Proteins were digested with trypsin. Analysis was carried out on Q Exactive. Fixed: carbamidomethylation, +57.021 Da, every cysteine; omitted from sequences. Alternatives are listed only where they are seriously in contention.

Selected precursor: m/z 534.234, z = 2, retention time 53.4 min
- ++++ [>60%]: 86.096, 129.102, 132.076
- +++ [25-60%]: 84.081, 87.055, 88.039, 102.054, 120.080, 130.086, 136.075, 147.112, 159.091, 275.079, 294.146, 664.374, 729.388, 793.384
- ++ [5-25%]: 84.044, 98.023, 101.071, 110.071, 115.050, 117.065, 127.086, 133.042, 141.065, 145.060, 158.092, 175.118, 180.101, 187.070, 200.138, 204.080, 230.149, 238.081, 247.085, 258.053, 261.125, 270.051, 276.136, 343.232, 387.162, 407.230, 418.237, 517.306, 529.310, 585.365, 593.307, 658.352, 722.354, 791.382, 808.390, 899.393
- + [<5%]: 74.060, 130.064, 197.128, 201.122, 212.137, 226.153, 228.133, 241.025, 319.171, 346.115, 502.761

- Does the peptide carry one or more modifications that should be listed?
  Yes, namely oxidation on M7.

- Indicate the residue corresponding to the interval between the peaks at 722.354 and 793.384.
  Here the gap is 71.030, a match for alanine (A) with its residue mass of 71.037.

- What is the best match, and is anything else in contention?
  NCAEWLM(ox)K [99%]

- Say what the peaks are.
  immonium E-H2O at 84.044; immonium K-NH3 at 84.081; immonium L/I at 86.096; a1 at 87.055; immonium E at 102.054; y1-H2O at 129.102; y1-NH3 at 130.086; immonium C(cam) at 133.042; y1 at 147.112; immonium W at 159.091; y2-CH4SO at 230.149; a2 at 247.085; b2-NH3 at 258.053; b2 at 275.079; y2-H2O at 276.136; y2 at 294.146; y3-CH4SO at 343.232; b3 at 346.115; int AEW at 387.162; y3 at 407.230; y4-CH4SO at 529.310; y4 at 593.307; y5-CH4SO at 658.352; y5 at 722.354; y6-CH4SO at 729.388; y6 at 793.384

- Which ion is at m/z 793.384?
  That's y6 at m/z 793.384, in other words the last 6 residues (AEWLMK), charge 1+.

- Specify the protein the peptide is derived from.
  ATPeF0S (MEDL_53671, A0A8S3UGF6), residues 81 to 88 (not unique: other genes encoding it, 1).

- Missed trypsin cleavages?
  None present.

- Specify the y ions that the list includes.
  y1, y2, y3, y4, y5 and y6.